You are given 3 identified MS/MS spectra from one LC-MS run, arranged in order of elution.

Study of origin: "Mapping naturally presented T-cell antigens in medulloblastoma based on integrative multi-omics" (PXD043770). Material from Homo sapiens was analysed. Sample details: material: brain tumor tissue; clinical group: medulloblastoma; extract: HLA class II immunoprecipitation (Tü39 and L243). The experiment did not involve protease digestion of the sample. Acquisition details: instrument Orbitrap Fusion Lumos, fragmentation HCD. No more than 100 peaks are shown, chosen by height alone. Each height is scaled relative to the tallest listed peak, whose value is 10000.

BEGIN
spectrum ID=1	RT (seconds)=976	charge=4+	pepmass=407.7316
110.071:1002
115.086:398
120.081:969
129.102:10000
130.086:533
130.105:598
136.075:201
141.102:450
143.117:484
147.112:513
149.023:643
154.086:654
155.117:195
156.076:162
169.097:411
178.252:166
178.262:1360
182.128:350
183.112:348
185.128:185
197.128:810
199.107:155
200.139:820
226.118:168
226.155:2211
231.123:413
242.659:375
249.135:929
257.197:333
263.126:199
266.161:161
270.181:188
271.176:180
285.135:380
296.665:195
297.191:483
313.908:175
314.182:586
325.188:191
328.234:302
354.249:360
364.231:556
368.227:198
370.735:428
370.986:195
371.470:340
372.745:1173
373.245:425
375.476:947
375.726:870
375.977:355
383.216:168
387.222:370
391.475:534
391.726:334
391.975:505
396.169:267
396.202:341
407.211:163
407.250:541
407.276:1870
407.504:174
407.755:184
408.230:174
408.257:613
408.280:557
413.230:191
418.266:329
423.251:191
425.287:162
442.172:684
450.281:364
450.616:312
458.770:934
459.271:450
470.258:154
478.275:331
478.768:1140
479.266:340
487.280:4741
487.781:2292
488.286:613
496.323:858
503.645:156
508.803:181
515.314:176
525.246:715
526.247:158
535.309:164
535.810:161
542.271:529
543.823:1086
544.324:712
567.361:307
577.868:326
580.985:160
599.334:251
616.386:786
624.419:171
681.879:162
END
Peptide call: KHFELGGDKKRKGQ [very high]
Theoretical neutral mass: 1626.8954 Da
Mass error: +1.1 ppm
Explained intensity: 36%
Backbone bonds with an ion: 7 of 13
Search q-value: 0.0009
Observed mass: 1626.897 Da
Peak annotations: 110.071 [imm. H], 120.081 [imm. F], 249.135 [b2-NH3], 263.126 [b4-NH3 2+], 266.161 [b2], 314.182 [y3-H2O], 325.188 [y9 3+], 364.231 [y6-NH3 2+], 372.745 [y6 2+], 373.245 [y6 2+ iso1], 396.202 [b3-NH3], 413.230 [b3], 458.770 [y8 2+], 459.271 [y8 2+ iso1], 478.275 [y9-H2O 2+], 478.768 [y9-NH3 2+], 479.266 [y9-NH3 2+ iso1], 487.280 [y9 2+], 487.781 [y9 2+ iso1], 488.286 [y9 2+ iso2], 525.246 [b4-NH3], 526.247 [b4-NH3 iso1], 535.309 [y10-NH3 2+], 535.810 [y10-NH3 2+ iso1], 542.271 [b4], 543.823 [y10 2+], 544.324 [y10 2+ iso1], 599.334 [y11-H2O 2+], 616.386 [y5], 681.879 [y12 2+]

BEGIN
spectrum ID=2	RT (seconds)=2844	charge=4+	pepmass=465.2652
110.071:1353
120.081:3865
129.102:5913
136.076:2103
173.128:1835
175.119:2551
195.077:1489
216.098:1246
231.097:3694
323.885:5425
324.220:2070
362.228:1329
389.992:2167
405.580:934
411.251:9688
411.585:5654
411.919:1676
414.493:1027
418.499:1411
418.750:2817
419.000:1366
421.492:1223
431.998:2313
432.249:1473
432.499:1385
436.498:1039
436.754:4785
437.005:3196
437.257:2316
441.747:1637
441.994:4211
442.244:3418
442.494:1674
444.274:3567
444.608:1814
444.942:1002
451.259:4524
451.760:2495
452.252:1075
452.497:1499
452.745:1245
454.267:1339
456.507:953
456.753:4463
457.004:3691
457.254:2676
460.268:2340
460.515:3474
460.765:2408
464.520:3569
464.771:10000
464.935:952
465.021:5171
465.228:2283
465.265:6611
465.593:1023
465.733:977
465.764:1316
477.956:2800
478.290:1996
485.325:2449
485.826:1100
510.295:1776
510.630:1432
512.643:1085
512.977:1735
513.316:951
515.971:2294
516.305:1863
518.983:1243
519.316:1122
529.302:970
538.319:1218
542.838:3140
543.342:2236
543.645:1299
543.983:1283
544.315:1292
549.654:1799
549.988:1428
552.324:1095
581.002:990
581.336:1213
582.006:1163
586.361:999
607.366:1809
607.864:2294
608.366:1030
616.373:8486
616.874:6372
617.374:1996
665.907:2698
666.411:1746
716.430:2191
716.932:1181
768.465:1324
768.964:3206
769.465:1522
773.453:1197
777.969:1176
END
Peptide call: NPTNTVFDAKRLIGRR [very high]
Theoretical neutral mass: 1857.0333 Da
Mass error: -0.9 ppm
Explained intensity: 47%
Backbone bonds with an ion: 9 of 15
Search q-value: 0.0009
Observed mass: 1857.032 Da
Peak annotations: 120.081 [imm. F], 175.119 [y1], 195.077 [b2-NH3], 323.885 [y8 3+], 324.220 [y8 3+ iso1], 362.228 [y9 3+], 411.251 [y10 3+], 411.585 [y10 3+ iso1], 411.919 [y10 3+ iso2], 436.754 [y15 4+], 437.005 [y15 4+ iso1], 437.257 [y15 4+ iso2], 444.274 [y11 3+], 444.608 [y11 3+ iso1], 444.942 [y11 3+ iso2], 460.765 [precursor-H2O 4+], 465.265 [precursor 4+], 477.956 [y12 3+], 478.290 [y12 3+ iso1], 485.325 [y8 2+], 485.826 [y8 2+ iso1], 515.971 [y13 3+], 516.305 [y13 3+ iso1], 542.838 [y9 2+], 543.342 [y9 2+ iso1], 549.654 [y14 3+], 549.988 [y14 3+ iso1], 582.006 [y15 3+], 607.366 [y10-H2O 2+], 607.864 [y10-NH3 2+], 608.366 [y10-NH3 2+ iso1], 616.373 [y10 2+], 616.874 [y10 2+ iso1], 617.374 [y10 2+ iso2], 665.907 [y11 2+], 666.411 [y11 2+ iso1], 716.430 [y12 2+], 716.932 [y12 2+ iso1], 773.453 [y13 2+]

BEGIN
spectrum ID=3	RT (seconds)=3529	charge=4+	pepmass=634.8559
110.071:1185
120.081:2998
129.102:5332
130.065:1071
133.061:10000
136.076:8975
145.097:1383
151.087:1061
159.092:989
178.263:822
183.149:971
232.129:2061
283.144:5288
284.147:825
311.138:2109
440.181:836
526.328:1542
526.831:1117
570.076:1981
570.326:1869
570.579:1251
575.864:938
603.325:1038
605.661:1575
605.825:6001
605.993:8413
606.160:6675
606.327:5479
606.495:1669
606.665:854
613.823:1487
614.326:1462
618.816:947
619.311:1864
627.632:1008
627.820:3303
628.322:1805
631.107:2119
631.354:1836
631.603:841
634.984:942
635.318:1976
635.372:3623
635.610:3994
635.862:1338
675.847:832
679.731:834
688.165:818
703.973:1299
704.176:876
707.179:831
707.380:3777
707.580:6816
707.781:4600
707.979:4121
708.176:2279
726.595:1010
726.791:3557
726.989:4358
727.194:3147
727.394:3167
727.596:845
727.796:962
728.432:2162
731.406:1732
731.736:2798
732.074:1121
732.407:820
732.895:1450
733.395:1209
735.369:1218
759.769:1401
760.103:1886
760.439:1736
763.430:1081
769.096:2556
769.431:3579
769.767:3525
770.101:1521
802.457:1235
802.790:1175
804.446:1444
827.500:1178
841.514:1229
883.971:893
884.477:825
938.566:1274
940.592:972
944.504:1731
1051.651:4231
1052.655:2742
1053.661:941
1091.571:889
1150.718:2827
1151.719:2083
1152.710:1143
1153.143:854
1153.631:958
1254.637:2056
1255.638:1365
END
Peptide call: YFEKSKEQLTPLIKKAGTELVN [high]
Theoretical neutral mass: 2535.3948 Da
Mass error: -0.1 ppm
Explained intensity: 30%
Backbone bonds with an ion: 7 of 21
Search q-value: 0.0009
Observed mass: 2535.394 Da
Peak annotations: 120.081 [imm. F], 133.061 [y1], 136.076 [imm. Y], 232.129 [y2], 283.144 [a2], 284.147 [a2 iso1], 311.138 [b2], 440.181 [b3], 618.816 [b10-H2O 2+], 619.311 [b10-NH3 2+], 627.820 [b10 2+], 628.322 [b10 2+ iso1], 731.406 [b19 3+], 731.736 [b19 3+ iso1], 732.074 [b19 3+ iso2], 732.407 [b19 3+ iso3], 732.895 [b12 2+], 733.395 [b12 2+ iso1], 769.096 [b20 3+], 769.431 [b20 3+ iso1], 769.767 [b20 3+ iso2], 770.101 [b20 3+ iso3], 1153.143 [b20 2+], 1254.637 [b10], 1255.638 [b10 iso1]